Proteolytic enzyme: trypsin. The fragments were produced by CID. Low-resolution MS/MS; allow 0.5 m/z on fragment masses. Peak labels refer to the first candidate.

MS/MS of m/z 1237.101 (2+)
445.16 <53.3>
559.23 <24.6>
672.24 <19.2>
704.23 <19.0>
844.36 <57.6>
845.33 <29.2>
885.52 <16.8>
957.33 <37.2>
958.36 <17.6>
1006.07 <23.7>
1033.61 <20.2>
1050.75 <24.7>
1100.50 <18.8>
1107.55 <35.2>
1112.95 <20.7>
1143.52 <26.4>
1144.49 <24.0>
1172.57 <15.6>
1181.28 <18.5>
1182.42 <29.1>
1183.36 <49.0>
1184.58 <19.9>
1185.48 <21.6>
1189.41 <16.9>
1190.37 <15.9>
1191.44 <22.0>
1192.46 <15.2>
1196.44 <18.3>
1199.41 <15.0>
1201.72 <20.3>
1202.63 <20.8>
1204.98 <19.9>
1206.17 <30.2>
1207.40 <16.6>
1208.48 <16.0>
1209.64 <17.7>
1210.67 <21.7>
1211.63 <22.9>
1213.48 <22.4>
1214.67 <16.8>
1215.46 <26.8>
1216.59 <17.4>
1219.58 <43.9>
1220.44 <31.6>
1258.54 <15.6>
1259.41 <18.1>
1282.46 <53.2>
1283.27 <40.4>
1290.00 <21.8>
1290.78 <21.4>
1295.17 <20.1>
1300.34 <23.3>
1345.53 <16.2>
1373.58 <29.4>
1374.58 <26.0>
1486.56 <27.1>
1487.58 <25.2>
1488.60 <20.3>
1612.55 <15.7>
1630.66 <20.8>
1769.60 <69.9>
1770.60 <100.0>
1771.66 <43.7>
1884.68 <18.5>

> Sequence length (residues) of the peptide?
Peptide length = 22 residues.

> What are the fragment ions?
445.16 y4; 559.23 y5; 672.24 y6; 844.36 y8; 957.33 y9; 1143.52 y10; 1258.54 y11; 1373.58 y12; 1486.56 y13; 1769.60 y16; 885.52 y16^2; 704.23 b6; 1100.50 b10; 1215.46 b11; 845.33 y8 iso1; 958.36 y9 iso1; 1144.49 y10 iso1; 1216.59 b11 iso1; 1374.58 y12 iso1; 1487.58 y13 iso1

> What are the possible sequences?
#1 LFLSENPGELDDWLGDLNPNSK (99%)

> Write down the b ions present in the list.
b6, b10 and b11.